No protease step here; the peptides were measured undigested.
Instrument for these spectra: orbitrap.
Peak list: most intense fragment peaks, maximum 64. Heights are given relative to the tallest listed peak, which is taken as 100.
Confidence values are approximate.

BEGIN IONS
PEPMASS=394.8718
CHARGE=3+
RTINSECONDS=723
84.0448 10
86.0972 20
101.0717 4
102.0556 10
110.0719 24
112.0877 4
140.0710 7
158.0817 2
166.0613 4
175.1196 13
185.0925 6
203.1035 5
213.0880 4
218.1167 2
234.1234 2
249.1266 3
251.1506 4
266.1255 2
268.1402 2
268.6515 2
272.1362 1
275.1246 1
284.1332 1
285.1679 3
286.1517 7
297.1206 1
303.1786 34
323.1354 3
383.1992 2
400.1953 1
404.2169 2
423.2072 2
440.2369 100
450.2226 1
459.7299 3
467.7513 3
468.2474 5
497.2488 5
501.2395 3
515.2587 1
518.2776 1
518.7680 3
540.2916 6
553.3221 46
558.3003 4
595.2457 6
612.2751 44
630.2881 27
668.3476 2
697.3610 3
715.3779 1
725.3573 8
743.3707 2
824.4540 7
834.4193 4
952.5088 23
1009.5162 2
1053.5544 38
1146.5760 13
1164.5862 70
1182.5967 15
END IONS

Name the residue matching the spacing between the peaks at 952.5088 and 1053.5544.
Subtraction gives 101.0456, which matches the residue mass of threonine (T) (101.0477).

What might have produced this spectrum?
ETQRDIHQR (0.99)

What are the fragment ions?
y1 +R 175.1196 | y2 +Q 303.1786 | y3 +H 440.2369 | y4 +I 553.3221 | y5 +D 668.3476 | y6 +R 824.4540 | y7 +Q 952.5088 | y8 +T 1053.5544 | b4 515.2587 | b5 +D 630.2881 | b6 +I 743.3707 | y2-H2O 285.1679 | y2-NH3 286.1517 | y3-NH3 423.2072 | y4-NH3^2+ 268.6515 | y6-NH3^2+ 404.2169 | y7-H2O^2+ 467.7513 | y7-NH3^2+ 468.2474 | y8-H2O^2+ 518.2776 | y8-NH3^2+ 518.7680 | b2-H2O 213.0880 | b4-H2O 497.2488 | b4-H2O^2+ 249.1266 | b5-H2O 612.2751 | b6-H2O 725.3573 | a1 102.0556 | a2 203.1035 | a6 715.3779 | precursor 1182.5967 | internal IH 251.1506 | internal HQ 266.1255 | internal RD 272.1362 | internal QRD 400.1953 | internal TQRD 501.2395 | immonium E-H2O 84.0448 | immonium L/I 86.0972 | immonium Q 101.0717 | immonium H 110.0719 | immonium R-NH3 112.0877

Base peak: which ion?
m/z 440.2369 is y3: the last 3 residues (HQR), charge 1+.

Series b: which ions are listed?
b4, b5 and b6.